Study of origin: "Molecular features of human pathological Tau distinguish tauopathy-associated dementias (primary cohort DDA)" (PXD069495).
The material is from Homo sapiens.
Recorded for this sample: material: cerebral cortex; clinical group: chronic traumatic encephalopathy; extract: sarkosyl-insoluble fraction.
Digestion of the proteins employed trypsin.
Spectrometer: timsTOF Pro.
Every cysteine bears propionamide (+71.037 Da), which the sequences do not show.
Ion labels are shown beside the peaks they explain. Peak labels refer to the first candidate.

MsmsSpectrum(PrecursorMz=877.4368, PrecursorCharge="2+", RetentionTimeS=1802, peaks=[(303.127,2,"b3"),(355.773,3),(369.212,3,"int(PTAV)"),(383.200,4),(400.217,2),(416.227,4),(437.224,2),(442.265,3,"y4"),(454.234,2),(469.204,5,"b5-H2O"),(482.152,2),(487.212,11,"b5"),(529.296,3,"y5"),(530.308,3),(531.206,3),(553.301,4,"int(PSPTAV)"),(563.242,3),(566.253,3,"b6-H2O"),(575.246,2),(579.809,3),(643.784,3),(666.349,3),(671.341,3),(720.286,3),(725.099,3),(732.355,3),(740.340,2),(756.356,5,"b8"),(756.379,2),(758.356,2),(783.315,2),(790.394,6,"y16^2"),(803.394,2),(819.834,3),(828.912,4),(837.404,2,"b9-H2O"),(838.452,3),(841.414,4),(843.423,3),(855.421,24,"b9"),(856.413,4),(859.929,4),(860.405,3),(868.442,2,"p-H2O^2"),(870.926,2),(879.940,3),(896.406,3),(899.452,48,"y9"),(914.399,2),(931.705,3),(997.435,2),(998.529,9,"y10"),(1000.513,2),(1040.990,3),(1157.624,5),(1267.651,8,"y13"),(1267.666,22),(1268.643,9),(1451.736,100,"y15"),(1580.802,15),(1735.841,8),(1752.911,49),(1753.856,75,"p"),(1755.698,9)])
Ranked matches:
1. SSQPSPTAVPASDSPPTK: 0.90
PTMs: none; Formula: C74H120N20O29; Monoisotopic mass: 1752.8530 Da; Precursor error: +3.4 ppm; Bonds covered: 7 of 17; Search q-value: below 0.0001; Observed mass: 1752.859 Da; Residues whose order the peaks leave open: P4-S5, P6-A8, P10-D13, P15-K18